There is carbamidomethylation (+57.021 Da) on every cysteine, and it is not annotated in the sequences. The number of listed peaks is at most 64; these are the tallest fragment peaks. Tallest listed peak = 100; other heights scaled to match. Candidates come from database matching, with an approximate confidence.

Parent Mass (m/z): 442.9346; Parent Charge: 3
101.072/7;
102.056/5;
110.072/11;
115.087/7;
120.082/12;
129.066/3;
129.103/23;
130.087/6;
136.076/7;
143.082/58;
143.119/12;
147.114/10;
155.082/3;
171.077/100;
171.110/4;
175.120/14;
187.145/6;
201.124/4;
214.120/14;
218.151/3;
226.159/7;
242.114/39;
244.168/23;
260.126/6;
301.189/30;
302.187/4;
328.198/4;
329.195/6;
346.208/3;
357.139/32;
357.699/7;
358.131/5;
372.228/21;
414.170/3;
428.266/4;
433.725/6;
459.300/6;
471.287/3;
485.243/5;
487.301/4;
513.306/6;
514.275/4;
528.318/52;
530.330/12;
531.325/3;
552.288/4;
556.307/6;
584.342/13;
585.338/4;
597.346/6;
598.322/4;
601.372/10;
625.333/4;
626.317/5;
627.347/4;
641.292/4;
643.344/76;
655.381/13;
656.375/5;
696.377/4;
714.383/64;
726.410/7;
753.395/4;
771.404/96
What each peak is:
y6++ 301.19
y1-H2O 129.10
y8++ 372.23
b6 584.34
b7 655.38
y5 530.33
y1 147.11
y6 601.37
b8 726.41
immonium Q 101.07
y4 459.30
b5 513.31
y1-NH3 130.09
b7++ 328.20
y2-NH3 201.12
y2 218.15
y3 346.21
Sequences that fit:
* VDK[+28.0313]AAAAAAALQAK - 0.85
Elemental formula: C58H103N17O18
Theoretical neutral mass: 1325.7667 Da
Error: +11.5 ppm
Matched intensity: 19%
Bond coverage: 9 of 13
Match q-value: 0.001
Protein: Large ribosomal subunit protein uL4 (RPL4, P36578)
Residues: 351-364
Protein's organism: Homo sapiens
Neutral mass: 1325.782 Da
Stretches of unproven order: V1-A5

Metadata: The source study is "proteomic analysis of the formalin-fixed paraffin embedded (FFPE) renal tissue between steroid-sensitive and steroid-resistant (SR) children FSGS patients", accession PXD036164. The sample was obtained from Homo sapiens. FFPE sections deparaffinized (xylene, ethanol series), lysed/reduced/alkylated at 99°C, trypsin digested, C18 desalted; EASY-nLC 1200 C18 75 min gradient on Q Exactive HF-X, DDA, HCD. Conditions of this sample: material: kidney biopsy, formalin-fixed paraffin-embedded; clinical group: focal segmental glomerulosclerosis (children). The enzyme used for digestion was trypsin. The method of fragmentation was HCD.